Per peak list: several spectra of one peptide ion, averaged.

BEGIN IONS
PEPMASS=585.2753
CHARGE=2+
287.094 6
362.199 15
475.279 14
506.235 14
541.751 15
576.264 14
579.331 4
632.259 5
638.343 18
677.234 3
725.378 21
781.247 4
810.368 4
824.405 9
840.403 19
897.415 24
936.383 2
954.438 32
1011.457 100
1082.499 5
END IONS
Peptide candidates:
1) SAGGGDSYLSQK | very high, 99%
Chemical formula: C48H76N14O20
Monoisotopic mass: 1168.5360 Da
Backbone bonds with an ion: 9 of 11
Stretches of unproven order: S10-K12
Interpreted peaks: 287.094 internal GGGD | 362.199 y3 | 475.279 y4 | 506.235 y10^2 | 541.751 y11^2 | 576.264 parent-18^2 | 638.343 y5 | 677.234 b8-18 | 725.378 y6 | 840.403 y7 | 897.415 y8 | 954.438 y9 | 1011.457 y10 | 1082.499 y11

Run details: Species: Zea mays. The spectra were recorded with CID fragmentation.